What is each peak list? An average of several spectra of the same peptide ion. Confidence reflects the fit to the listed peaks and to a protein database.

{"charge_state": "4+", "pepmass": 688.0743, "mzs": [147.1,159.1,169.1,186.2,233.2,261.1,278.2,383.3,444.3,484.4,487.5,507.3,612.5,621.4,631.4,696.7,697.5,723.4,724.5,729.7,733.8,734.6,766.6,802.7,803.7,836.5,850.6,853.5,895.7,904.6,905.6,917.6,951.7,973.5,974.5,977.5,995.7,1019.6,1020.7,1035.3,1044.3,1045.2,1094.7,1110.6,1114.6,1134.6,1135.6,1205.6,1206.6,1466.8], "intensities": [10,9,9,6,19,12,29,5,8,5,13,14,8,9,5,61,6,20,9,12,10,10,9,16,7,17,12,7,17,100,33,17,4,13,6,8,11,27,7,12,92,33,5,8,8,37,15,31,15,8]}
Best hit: YNASQVPAEWHGWLHHITDSTGDK
Probability: 99%
Modifications: none | Calculated monoisotopic mass: 2748.2681 Da | Backbone bonds with an ion: 14 of 23
Fragment ions:
m/z 147.1: y1
m/z 159.1: immonium W
m/z 261.1: b2-NH3
m/z 278.2: b2
m/z 487.5: y9²⁺
m/z 507.3: y5
m/z 612.5: y11²⁺
m/z 696.7: y18³⁺
m/z 723.4: y7
m/z 724.5: y7 M+1
m/z 729.7: y19³⁺
m/z 733.8: y13²⁺
m/z 802.7: y14²⁺
m/z 836.5: y8
m/z 895.7: y15²⁺
m/z 973.5: y9
m/z 974.5: y9 M+1
m/z 995.7: y17²⁺
m/z 1035.3: y18-H2O²⁺
m/z 1044.3: y18²⁺
m/z 1110.6: y10
m/z 1205.6: y11-H2O
m/z 1466.8: y13

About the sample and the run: The biological source of the sample is Zea mays. Precursors were fragmented using HCD. Low-resolution MS/MS; allow 0.5 m/z on fragment masses.